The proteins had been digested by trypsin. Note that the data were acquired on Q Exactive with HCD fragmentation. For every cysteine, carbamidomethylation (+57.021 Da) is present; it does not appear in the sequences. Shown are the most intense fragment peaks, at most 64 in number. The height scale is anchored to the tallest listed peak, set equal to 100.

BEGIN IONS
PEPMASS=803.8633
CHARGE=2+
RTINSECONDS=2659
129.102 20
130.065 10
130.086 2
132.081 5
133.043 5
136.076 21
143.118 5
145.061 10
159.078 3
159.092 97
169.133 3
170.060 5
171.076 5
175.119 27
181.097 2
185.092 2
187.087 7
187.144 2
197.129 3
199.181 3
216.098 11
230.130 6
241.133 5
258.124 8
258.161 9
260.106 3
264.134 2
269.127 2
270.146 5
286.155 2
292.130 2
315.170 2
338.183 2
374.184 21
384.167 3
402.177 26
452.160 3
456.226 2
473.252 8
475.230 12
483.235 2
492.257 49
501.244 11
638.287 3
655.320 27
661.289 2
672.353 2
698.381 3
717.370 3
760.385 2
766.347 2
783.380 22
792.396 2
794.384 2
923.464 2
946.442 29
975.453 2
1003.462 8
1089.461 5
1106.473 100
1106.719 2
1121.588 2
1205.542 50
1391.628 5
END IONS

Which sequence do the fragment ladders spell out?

Precursor m/z = 803.8633, charge = 2+, neutral mass = 1605.712 Da.

Beginning at water plus a proton (19.018), read the y ions from the C-terminus:
y1 175.119: +156.101 = R
y2 338.183: +163.064 = Y
y4 492.257: +154.074 = perhaps G + P (order unknown)
y5 655.320: +163.063 = Y
y6 783.380: +128.060 = Q
y7 946.442: +163.062 = Y
y8 1106.473: +160.031 = C(+57.02)
y9 1205.542: +99.069 = V
y10 1391.628: +186.086 = W
Last y ion to MH+: 215.09 = perhaps N + T, or Q + S (order unknown)

Stepping through the b ions from the N-terminus, beginning from a proton (1.007):
b2 145.061: +144.054 = perhaps G + S (order unknown)
b3 216.098: +71.037 = A
b4 402.177: +186.079 = W
b5 501.244: +99.067 = V

These singly charged ions give only part of the sequence: {144.054}AWVCYQY{154.074}YR.

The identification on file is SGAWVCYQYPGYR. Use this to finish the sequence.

144.054 Da is SG, whose residues add up to 144.053.
154.074 Da is PG, whose residues add up to 154.074.
The peptide's calculated mass is 1605.703 Da.

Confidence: 0.99
Ions assigned: 175.119 is y1, 338.183 is y2, 492.257 is y4, 655.320 is y5, 783.380 is y6, 946.442 is y7, 1106.473 is y8, 1205.542 is y9, 1391.628 is y10, 145.061 is b2, 216.098 is b3, 402.177 is b4, 501.244 is b5, 475.230 is y4-NH3, 766.347 is y6-NH3, 384.167 is b4-H2O, 483.235 is b5-H2O, 374.184 is a4, 473.252 is a5, 230.130 is internal AW-CO, 258.124 is internal AW, 258.161 is internal WV-CO, 260.106 is internal VC, 264.134 is internal YQ-CO, 286.155 is internal WV, 292.130 is internal YQ, 452.160 is internal CYQ, 133.043 is imm(C(cam)), 136.076 is imm(Y), 159.092 is imm(W)